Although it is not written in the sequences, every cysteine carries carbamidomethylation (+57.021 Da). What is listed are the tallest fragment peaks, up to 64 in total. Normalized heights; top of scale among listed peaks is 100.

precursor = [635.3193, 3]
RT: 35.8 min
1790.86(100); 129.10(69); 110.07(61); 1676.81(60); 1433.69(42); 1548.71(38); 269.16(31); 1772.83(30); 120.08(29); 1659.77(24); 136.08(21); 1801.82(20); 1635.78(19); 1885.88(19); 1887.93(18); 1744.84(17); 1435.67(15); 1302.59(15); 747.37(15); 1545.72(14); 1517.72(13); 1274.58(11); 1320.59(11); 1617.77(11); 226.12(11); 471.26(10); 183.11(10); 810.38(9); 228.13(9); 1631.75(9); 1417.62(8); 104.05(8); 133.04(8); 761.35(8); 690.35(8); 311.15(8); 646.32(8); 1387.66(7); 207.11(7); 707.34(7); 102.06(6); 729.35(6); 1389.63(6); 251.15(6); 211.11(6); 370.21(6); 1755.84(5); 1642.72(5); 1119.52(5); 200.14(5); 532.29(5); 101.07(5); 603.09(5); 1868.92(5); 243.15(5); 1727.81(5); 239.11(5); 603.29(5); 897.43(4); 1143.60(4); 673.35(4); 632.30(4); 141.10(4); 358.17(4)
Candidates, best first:
- INKDIRCKDDEFTHL (very strong)
Modified residues: only the fixed ones
Molecular formula: C81H130N24O27S
Monoisotopic mass: 1902.9258 Da
Precursor mass error: +5.4 ppm
Share of listed intensity explained: 61%
Backbone bonds with an ion: 11 of 14
Taxon: Mus musculus
Observed mass: 1902.936 Da
Peaks accounted for: imm. E = 102.06, imm. H = 110.07, imm. F = 120.08, imm. C(cam) = 133.04, a2 = 200.14, b2-NH3 = 211.11, b2 = 228.13, int. TH = 239.11, int. NK = 243.15, y2-H2O = 251.15, y2 = 269.16, int. NKD = 358.17, y3 = 370.21, b4 = 471.26, y5 = 646.32, y6 = 761.35, b9 = 1143.60, y10-H2O = 1302.59, y10 = 1320.59, b11 = 1387.66, y11 = 1433.69, y12 = 1548.71, b13-H2O = 1617.77, b13 = 1635.78, y13-NH3 = 1659.77, y13 = 1676.81, a14 = 1744.84, b14 = 1772.83, y14 = 1790.86

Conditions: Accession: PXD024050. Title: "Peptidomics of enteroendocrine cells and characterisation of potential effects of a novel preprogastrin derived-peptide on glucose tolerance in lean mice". The sample is from Mus musculus. Keep in mind that nobody digested this sample with a protease before measuring it. The mass spectrometer was Q Exactive.